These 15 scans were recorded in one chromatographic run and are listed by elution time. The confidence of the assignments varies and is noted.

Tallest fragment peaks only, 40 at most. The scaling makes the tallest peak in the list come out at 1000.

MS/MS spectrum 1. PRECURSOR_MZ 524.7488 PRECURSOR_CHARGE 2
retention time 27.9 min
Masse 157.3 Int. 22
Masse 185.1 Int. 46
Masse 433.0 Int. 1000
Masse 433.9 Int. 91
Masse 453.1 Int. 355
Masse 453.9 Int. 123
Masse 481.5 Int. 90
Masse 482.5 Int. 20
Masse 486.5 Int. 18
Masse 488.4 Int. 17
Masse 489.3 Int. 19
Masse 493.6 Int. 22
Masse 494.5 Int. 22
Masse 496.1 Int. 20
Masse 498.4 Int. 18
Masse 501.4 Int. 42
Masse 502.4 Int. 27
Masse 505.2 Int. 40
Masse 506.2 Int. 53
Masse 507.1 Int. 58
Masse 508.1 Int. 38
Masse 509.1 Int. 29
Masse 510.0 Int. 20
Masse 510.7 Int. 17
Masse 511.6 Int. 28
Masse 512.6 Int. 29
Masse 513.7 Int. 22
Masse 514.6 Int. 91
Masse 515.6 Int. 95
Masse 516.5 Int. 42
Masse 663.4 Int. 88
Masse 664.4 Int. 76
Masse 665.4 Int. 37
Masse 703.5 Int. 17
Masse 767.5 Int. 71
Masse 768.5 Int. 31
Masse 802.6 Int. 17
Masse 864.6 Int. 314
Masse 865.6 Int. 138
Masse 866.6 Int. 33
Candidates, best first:
* SPPPC(pam)TYGR - 35%
* other - 65%
Peak assignments: 185.1 (b2), 433.0 (y7++), 481.5 (y8++), 515.6 (prec-H2O++), 767.5 (y6), 768.5 (y6 isotope), 864.6 (y7), 865.6 (y7 isotope)

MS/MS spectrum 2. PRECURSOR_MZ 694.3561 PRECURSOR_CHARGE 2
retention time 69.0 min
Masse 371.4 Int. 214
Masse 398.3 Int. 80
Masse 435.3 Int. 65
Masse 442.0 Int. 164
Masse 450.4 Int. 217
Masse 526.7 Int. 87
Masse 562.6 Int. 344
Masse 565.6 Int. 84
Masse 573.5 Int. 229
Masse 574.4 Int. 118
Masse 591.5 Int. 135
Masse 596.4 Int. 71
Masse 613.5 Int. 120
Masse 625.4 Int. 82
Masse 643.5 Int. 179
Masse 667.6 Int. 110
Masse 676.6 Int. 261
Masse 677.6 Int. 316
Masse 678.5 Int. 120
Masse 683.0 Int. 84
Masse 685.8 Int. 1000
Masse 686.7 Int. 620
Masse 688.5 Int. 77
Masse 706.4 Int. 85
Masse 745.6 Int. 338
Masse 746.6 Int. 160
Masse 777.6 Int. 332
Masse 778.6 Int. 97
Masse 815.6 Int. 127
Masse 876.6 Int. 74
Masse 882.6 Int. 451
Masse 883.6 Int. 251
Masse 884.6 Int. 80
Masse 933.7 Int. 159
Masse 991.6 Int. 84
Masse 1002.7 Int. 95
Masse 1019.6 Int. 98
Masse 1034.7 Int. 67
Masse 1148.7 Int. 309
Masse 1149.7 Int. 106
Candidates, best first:
* YTAGIHGN(deam)EVLGR - 95%
Modified residues: deamidation on N8
Error: +6.1 ppm
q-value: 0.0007
Taxon: Homo sapiens
Residues whose order the peaks leave open: Y1-T2, A3-I5, E9-R13
Peak assignments: 442.0 (y8++), 562.6 (y11++), 573.5 (y5), 625.4 (b6-H2O), 643.5 (b6), 685.8 (prec-H2O++), 688.5 (y6), 745.6 (y7), 746.6 (y7 isotope), 815.6 (b8), 882.6 (y8), 883.6 (y8 isotope), 1034.7 (y10-H2O)

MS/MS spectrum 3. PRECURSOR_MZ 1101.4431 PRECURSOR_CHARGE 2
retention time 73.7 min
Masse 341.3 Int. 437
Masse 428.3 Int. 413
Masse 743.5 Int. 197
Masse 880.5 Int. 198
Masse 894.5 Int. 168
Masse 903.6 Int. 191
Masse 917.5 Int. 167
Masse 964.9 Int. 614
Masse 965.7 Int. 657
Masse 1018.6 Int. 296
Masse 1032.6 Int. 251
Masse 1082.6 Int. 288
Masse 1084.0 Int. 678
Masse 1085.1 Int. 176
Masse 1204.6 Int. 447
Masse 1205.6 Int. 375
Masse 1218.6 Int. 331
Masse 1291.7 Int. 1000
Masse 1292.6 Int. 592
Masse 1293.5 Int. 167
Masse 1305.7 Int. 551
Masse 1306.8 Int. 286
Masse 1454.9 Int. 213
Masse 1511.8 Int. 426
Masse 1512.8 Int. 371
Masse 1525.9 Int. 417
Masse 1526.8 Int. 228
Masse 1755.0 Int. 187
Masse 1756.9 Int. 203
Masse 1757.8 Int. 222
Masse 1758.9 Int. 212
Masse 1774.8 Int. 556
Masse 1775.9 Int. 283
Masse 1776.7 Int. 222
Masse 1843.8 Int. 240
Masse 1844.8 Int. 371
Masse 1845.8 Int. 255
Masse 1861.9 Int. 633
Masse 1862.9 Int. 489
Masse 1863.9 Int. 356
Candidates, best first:
* C(cam)IC(pam)NEGYSGEDC(cam)SEVSPPK - 85%
* other - 15%
Modified residues: carbamidomethylation on C1, propionamide on C3 and carbamidomethylation on C12
Error: +0.2 ppm
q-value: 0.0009
Taxon: Homo sapiens
Residues whose order the peaks leave open: C1-I2, N4-E5, G9-E10, S13-V15, P17-K19
Peak assignments: 341.3 (y3), 428.3 (y4), 743.5 (y7), 894.5 (b7-NH3), 903.6 (y8), 964.9 (y17++), 1018.6 (y9), 1204.6 (y11), 1205.6 (y11 isotope), 1291.7 (y12), 1292.6 (y12 isotope), 1454.9 (y13), 1511.8 (y14), 1512.8 (y14 isotope), 1755.0 (y16), 1756.9 (b15-H2O), 1757.8 (b15-H2O isotope), 1774.8 (b15), 1775.9 (b15 isotope), 1843.8 (b16-H2O), 1861.9 (b16), 1862.9 (b16 isotope)

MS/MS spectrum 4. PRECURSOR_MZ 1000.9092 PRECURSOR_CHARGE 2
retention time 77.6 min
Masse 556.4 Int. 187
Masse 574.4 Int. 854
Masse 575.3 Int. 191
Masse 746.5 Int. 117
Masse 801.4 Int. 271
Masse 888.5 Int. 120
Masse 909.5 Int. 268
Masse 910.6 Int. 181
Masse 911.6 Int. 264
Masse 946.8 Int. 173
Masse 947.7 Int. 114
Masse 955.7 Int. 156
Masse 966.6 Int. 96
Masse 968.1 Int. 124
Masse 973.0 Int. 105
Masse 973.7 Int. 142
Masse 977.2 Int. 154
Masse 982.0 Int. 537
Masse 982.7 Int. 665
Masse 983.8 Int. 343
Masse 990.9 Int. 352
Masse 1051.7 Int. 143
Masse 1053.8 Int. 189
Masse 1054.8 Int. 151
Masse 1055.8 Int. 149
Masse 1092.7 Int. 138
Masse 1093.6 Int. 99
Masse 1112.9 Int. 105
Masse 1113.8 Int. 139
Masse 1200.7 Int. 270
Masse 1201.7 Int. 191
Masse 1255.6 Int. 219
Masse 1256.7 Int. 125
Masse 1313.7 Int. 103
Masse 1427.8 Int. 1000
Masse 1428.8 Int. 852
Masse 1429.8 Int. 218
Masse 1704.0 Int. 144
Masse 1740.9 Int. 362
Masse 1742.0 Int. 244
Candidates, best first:
* HC(cam)ETC(cam)ISGFYGDPTN(deam)GGK - 85%
* other - 15%
Modified residues: carbamidomethylation on C2, carbamidomethylation on C5 and deamidation on N15
Error: -0.1 ppm
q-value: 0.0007
Taxon: Homo sapiens
Residues whose order the peaks leave open: H1-C2, E3-C5, G8-F9, G11-D12, P13-N15, G16-K18
Peak assignments: 556.4 (y6-H2O), 574.4 (y6), 575.3 (y6 isotope), 746.5 (y8), 801.4 (b6), 888.5 (b7), 909.5 (y9), 910.6 (y9 isotope), 1113.8 (y11), 1200.7 (y12), 1201.7 (y12 isotope), 1255.6 (b10), 1256.7 (b10 isotope), 1313.7 (y13), 1427.8 (b12), 1428.8 (b12 isotope), 1704.0 (y16), 1740.9 (b15), 1742.0 (b15 isotope)

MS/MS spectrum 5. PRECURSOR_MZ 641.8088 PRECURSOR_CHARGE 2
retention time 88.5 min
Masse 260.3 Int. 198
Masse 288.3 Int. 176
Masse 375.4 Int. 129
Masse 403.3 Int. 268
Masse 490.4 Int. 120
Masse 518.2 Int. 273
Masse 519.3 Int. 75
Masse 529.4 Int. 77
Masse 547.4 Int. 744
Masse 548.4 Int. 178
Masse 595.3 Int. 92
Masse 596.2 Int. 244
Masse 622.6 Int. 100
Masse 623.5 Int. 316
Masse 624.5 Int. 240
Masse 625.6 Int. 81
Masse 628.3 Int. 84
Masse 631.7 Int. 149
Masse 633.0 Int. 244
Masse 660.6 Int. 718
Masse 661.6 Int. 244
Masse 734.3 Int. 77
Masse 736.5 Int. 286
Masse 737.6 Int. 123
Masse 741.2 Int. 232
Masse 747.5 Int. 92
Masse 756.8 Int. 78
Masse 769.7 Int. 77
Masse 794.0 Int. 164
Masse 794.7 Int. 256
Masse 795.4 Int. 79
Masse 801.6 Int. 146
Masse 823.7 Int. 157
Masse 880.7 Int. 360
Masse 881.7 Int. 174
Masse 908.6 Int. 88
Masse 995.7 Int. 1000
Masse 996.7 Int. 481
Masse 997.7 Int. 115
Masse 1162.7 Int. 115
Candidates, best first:
* C(pam)LDGYIGDSIR - 75%
* other - 25%
Peak assignments: 260.3 (a2), 288.3 (b2 or y2), 375.4 (y3 or a3), 403.3 (b3), 490.4 (y4), 529.4 (y5-H2O), 547.4 (y5), 548.4 (y5 isotope), 623.5 (b5), 633.0 (prec-H2O++), 660.6 (y6), 661.6 (y6 isotope), 736.5 (b6), 737.6 (b6 isotope), 823.7 (y7), 880.7 (y8), 881.7 (y8 isotope), 908.6 (b8), 995.7 (y9), 996.7 (y9 isotope)

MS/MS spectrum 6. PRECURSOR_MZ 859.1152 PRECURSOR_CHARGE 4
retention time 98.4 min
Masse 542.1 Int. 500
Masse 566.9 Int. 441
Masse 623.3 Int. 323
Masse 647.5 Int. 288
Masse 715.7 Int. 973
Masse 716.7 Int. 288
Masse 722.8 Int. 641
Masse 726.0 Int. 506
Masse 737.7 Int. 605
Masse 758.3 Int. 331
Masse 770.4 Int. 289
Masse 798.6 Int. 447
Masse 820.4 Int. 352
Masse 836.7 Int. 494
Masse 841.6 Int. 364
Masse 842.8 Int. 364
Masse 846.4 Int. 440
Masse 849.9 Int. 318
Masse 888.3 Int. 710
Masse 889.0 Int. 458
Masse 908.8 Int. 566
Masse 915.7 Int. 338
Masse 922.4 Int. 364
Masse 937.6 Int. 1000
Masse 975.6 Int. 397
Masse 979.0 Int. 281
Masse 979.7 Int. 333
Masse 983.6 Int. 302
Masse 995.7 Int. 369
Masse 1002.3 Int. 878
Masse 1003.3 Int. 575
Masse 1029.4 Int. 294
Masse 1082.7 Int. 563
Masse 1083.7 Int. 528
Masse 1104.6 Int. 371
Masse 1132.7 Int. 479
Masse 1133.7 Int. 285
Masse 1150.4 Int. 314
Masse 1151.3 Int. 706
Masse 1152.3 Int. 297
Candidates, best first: unknown

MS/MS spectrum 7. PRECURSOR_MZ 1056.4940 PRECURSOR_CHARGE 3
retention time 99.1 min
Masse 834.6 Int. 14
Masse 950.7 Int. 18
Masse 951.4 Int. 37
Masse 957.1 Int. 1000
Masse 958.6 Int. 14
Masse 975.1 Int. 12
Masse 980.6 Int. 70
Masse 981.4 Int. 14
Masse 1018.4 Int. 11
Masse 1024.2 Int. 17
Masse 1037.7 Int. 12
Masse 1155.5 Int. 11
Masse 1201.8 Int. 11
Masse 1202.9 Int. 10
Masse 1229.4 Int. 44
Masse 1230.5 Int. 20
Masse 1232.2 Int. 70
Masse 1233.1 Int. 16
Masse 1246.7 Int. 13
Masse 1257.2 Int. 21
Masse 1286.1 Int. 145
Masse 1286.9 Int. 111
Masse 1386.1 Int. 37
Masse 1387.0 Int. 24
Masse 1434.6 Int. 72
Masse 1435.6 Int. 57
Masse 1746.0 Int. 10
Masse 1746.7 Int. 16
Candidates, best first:
* DLAPPSEPSESFQEHTVDGEN(deam)QIVFTHR - 25%
* DLAPPSEPSESFQ(deam)EHTVDGENQIVFTHR - 15%
* DLAPPSEPSESFQEHTVDGENQ(deam)IVFTHR - 10%
* other - 50%
Peak assignments (best match): 957.1 (y25+++), 980.6 (y26+++), 1386.1 (y24++), 1434.6 (y25++)

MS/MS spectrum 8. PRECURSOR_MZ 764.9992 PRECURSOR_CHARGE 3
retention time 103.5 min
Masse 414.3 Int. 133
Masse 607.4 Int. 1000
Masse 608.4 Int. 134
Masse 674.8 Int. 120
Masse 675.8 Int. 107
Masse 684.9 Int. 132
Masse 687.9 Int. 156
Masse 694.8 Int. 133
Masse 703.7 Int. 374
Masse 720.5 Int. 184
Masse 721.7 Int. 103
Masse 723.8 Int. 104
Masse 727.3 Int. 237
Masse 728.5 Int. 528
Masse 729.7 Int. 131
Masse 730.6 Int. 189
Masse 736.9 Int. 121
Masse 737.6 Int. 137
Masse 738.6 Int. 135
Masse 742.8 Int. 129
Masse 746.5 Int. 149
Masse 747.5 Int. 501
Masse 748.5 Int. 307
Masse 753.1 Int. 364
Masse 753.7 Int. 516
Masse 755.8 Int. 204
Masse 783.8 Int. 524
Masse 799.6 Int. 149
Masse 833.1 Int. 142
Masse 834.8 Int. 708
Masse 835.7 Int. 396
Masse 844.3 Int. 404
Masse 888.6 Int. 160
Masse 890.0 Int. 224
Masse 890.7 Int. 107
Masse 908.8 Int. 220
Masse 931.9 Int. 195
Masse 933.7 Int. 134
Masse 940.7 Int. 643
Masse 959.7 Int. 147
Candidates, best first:
* C(pyrocam)AAGATNVC(cam)GPGTC(cam)VNLPDGYR - 35%
* other - 65%
Peak assignments: 414.3 (b5), 607.4 (y5), 608.4 (y5 isotope), 703.7 (y13++), 720.5 (y6), 721.7 (y6 isotope), 728.5 (b8), 729.7 (b8 isotope), 730.6 (b15++), 783.8 (y14++), 833.1 (y15++), 834.8 (y7), 835.7 (y7 isotope), 844.3 (b17++), 888.6 (b9), 890.0 (y16++), 933.7 (y8), 940.7 (y17++)

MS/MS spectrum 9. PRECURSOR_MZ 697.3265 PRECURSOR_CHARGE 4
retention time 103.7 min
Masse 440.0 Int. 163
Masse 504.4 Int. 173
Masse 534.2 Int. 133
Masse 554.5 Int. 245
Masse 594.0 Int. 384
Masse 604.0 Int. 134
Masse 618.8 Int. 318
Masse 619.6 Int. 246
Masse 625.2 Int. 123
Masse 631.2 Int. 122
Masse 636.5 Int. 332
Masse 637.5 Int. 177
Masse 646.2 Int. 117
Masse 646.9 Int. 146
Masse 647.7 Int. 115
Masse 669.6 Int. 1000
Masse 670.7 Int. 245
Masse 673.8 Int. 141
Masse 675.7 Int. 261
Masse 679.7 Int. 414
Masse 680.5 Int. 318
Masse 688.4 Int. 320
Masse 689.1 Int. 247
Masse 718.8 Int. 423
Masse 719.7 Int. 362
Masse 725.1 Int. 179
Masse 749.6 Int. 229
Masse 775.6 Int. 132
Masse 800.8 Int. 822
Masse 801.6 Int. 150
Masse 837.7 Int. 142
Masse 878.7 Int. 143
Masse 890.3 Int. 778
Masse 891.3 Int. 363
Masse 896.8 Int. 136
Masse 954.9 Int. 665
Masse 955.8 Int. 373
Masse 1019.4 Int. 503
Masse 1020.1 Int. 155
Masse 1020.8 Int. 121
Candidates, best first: unassigned

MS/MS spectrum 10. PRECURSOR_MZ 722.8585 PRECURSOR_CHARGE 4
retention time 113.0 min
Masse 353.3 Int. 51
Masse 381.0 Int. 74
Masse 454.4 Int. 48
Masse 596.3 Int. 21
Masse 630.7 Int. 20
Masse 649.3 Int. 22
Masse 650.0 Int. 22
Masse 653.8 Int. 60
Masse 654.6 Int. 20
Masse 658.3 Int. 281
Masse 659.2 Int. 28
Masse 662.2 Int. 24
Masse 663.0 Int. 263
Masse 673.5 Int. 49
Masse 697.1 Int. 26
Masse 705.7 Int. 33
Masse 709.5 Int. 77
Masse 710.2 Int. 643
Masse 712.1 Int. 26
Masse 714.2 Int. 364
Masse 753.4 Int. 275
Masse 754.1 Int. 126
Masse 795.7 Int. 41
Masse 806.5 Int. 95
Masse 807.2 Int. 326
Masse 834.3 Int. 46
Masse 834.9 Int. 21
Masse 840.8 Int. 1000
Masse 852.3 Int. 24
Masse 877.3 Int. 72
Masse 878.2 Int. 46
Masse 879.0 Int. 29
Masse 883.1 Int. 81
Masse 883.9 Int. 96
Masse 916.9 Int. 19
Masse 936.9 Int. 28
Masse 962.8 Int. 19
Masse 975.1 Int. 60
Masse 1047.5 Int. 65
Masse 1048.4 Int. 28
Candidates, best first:
* ELQTC(cam)LQGLE(me)LGAAEKEEDYHTALR - 20%
* E(me)LQTC(cam)LQGLELGAAEKEEDYHTALR - 5%
* other - 75%
Peak assignments (best match): 714.2 (b13++), 753.4 (y20+++), 806.5 (y21+++), 883.1 (y23+++)

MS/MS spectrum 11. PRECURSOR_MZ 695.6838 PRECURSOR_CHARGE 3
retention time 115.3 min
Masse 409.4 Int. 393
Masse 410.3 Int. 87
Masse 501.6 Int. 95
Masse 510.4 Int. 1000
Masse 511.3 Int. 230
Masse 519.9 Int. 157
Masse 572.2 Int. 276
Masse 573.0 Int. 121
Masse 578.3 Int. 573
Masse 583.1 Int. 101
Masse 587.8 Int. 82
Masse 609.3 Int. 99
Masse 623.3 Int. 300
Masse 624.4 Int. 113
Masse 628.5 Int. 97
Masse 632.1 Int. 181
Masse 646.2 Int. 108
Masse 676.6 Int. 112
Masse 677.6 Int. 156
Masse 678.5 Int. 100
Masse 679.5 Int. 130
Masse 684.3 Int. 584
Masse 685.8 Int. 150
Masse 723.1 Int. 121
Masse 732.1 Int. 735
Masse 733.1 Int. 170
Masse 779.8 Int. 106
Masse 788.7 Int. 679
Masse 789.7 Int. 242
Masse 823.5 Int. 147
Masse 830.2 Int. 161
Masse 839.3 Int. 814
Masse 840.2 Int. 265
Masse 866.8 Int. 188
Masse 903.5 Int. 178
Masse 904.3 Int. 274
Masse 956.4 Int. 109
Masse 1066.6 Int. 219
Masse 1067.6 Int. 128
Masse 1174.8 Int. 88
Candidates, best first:
* C(pyrocam)PLPGTAKEEPVEALTFSR - 70%
* other - 30%
Peak assignments: 409.4 (y3), 410.3 (y3 isotope), 501.6 (y9-H2O++), 510.4 (y4 or y9++), 578.3 (y16+++), 609.3 (b6), 623.3 (y5), 624.4 (y5 isotope), 632.1 (b12++), 676.6 (y6-H2O), 723.1 (b14-H2O++), 732.1 (b14++), 788.7 (b15++), 823.5 (y7), 830.2 (b16-H2O++), 839.3 (b16++), 866.8 (y16++), 956.4 (b18++), 1066.6 (b10), 1067.6 (b10 isotope)

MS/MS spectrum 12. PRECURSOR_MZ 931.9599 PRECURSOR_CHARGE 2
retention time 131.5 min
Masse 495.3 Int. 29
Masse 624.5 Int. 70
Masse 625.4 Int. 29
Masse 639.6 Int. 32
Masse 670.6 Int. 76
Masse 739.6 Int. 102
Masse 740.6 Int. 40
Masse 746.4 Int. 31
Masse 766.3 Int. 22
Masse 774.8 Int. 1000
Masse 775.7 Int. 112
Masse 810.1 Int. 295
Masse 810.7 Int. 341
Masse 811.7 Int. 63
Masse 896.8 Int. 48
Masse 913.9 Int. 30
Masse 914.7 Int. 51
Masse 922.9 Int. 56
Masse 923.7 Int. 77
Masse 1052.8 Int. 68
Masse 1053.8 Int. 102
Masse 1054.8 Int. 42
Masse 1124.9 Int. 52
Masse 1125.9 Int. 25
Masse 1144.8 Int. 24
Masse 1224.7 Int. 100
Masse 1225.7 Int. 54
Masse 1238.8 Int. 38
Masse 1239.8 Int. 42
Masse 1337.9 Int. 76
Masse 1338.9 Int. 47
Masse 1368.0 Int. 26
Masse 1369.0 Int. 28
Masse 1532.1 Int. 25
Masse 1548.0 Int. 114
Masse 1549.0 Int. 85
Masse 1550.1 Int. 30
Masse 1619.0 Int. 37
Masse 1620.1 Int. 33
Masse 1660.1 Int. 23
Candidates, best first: no peptide assigned

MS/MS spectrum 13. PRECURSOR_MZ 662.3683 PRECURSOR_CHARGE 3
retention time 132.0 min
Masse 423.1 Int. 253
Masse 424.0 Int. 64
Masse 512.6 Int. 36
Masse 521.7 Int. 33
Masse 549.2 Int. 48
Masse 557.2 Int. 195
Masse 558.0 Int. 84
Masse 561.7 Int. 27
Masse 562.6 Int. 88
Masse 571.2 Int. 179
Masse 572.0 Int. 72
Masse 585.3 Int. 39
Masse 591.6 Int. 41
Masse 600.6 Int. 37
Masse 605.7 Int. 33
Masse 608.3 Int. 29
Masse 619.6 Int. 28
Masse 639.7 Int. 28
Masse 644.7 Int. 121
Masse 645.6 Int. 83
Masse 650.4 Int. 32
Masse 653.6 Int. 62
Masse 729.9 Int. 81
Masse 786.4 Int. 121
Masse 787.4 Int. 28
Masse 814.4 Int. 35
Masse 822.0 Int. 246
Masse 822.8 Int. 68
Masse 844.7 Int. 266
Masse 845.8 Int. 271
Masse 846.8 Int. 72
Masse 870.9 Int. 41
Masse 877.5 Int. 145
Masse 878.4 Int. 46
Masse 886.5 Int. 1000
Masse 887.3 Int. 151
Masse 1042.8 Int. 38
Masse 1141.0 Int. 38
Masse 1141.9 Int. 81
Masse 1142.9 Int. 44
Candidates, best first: unknown

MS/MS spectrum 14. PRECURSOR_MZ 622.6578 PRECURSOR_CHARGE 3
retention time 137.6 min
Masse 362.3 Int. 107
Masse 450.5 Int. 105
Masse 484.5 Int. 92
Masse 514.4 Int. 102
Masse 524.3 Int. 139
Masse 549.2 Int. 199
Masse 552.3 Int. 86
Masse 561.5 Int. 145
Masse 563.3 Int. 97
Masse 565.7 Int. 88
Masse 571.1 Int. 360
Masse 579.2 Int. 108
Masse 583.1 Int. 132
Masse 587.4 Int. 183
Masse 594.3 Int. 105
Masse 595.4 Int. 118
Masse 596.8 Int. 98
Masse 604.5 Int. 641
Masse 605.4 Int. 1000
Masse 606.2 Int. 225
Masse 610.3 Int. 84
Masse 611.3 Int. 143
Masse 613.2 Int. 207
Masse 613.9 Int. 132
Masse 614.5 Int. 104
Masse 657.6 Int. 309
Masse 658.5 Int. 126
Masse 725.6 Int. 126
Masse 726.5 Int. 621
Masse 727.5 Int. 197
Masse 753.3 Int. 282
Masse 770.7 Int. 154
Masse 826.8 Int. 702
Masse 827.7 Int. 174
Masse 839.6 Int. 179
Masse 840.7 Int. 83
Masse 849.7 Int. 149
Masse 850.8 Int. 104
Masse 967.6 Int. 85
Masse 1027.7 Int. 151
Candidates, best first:
* TLFPVVLEQLDDYN(deam)AK - 90%
Modified residues: deamidation on N14
Error: +3.1 ppm
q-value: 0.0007
Taxon: Homo sapiens
Residues whose order the peaks leave open: T1-L2, P4-V6, D12-K16
Peak assignments: 362.3 (b3), 450.5 (b8++), 484.5 (y8++), 514.4 (b9++), 549.2 (y9++), 571.1 (b10++), 605.4 (y10++), 611.3 (y5), 657.6 (b6), 658.5 (b6 isotope), 726.5 (y6), 727.5 (y6 isotope), 753.3 (y13++), 770.7 (b7), 826.8 (y14++), 839.6 (y7), 840.7 (y7 isotope), 967.6 (y8), 1027.7 (b9)

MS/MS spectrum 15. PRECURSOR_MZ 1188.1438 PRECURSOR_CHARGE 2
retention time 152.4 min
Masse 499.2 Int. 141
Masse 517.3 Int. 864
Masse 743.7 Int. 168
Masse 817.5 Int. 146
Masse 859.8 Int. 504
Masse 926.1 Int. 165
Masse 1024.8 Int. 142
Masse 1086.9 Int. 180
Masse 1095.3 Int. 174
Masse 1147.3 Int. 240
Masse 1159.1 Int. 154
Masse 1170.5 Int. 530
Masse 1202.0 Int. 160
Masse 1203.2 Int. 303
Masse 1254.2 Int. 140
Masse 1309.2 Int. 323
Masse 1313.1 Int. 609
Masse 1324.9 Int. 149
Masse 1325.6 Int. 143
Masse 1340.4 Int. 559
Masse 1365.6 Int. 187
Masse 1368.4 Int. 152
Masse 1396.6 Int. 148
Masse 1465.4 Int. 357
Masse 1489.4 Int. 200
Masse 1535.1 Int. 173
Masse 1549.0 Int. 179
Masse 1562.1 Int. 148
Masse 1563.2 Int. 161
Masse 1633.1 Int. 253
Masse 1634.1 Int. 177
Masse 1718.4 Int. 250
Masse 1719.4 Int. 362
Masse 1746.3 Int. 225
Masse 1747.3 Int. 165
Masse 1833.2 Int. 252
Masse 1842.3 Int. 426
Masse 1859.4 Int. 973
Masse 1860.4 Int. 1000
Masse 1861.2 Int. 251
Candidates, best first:
* DIVTNNGVIHLIDQ(deam)VLIPDSAK - 65%
* DIVTNN(deam)GVIHLIDQVLIPDSAK - 5%
* other - 30%
Peak assignments (best match): 517.3 (y5), 743.7 (y7), 1024.8 (y19++), 1086.9 (y10), 1313.1 (y12), 1563.2 (y14), 1633.1 (b15), 1634.1 (b15 isotope), 1719.4 (y16), 1746.3 (b16), 1747.3 (b16 isotope), 1833.2 (y17), 1842.3 (b17-NH3), 1859.4 (b17), 1860.4 (b17 isotope)

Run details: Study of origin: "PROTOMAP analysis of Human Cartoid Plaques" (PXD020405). Sample species: Homo sapiens. The sample: material: carotid atherosclerotic plaque tissue; clinical group: carotid atherosclerosis; method: SDS-PAGE in-gel tryptic digest, label-free LC-MS/MS; fraction: gel band 2. Protease: trypsin. Fragmentation = CID. Fragment tolerance: 0.5 m/z.